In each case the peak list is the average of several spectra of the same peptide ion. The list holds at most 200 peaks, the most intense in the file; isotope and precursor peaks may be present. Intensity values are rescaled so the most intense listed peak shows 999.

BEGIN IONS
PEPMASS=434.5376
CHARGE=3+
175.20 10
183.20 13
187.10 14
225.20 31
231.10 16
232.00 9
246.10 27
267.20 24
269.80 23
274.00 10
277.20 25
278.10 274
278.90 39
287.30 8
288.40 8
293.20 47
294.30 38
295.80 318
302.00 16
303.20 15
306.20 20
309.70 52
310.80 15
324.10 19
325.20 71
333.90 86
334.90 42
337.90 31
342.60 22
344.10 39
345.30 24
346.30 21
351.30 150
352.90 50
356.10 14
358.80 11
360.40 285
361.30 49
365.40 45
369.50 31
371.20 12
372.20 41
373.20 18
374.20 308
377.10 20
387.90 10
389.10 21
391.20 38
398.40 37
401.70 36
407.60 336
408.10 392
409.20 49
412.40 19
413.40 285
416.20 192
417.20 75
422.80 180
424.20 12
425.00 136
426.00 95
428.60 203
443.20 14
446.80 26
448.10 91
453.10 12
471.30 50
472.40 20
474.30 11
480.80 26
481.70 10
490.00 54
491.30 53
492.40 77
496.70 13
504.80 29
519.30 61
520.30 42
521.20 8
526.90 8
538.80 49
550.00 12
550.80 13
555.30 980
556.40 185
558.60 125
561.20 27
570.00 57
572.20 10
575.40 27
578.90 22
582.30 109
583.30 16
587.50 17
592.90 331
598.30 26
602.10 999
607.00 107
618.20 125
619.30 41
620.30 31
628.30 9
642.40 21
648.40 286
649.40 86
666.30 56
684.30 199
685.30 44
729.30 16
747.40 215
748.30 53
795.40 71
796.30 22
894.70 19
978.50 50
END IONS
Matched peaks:
m/z 408.10: y3
m/z 555.30: y4
m/z 278.10: y4(2+)
m/z 684.30: y5
m/z 416.20: y6(2+)
m/z 978.50: y7
m/z 558.60: y8(2+)
m/z 602.10: y9(2+)
m/z 471.30: b4
m/z 618.20: b5
m/z 309.70: b5(2+)
m/z 747.40: b6
m/z 374.20: b6(2+)
m/z 448.10: b7(2+)
m/z 592.90: y9-H2O(2+)
m/z 306.20: b3-H2O
m/z 428.60: p-H2O(3+)
m/z 409.20: y3 M+1
m/z 472.40: b4 M+1
m/z 556.40: y4 M+1
m/z 619.30: b5 M+1
m/z 685.30: y5 M+1
m/z 748.30: b6 M+1
Top hit: VSHFFEFNM[+15.9949]K
Certainty: 99%
Alternative assignments: none
Formula: C61H84N14O16S; Theoretical neutral mass: 1300.5910 Da; Matched intensity: 52%; Cleavages seen: 7 of 9; From protein: Intermembrane lipid transfer protein vps1302 (vps1302, O42926); Protein positions: 814-823

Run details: Sample species: Schizosaccharomyces pombe. Spectra were acquired by CID fragmentation. Low-resolution MS/MS; allow 0.5 m/z on fragment masses.